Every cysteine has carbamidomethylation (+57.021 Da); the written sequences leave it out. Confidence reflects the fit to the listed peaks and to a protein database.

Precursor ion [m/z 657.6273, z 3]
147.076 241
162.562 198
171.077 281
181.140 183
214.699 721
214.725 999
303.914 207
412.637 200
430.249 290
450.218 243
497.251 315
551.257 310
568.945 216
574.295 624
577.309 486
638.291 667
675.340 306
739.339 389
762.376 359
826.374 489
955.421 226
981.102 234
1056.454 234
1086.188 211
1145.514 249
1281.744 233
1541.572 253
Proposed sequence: EQTRPSCSAGASTSTAM[Oxidation]GR
Confidence: 90%
Lower-ranked matches: nothing close
Molecular formula: C74H127N27O32S2
Calculated monoisotopic mass: 1969.8582 Da
Explained intensity: 45%
Bond coverage: 5 of 18
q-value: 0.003
Protein match: Pyrin and HIN domain-containing protein 1 (PYHIN1, Q6K0P9)
Protein's organism: Homo sapiens
Assigned peaks:
450.218: y4
551.257: y5 +T
638.291: y6 +S
739.339: y7 +T
826.374: y8 +S
1145.514: b11
574.295: y6-CH4SO
675.340: y7-CH4SO
762.376: y8-CH4SO
497.251: b4-H2O
1056.454: b10-H2O

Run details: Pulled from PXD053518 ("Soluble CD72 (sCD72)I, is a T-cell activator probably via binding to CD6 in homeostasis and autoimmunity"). The sample material stems from Homo sapiens. Cleaved with trypsin. MS instrument: Q Exactive HF | fragmentation: HCD.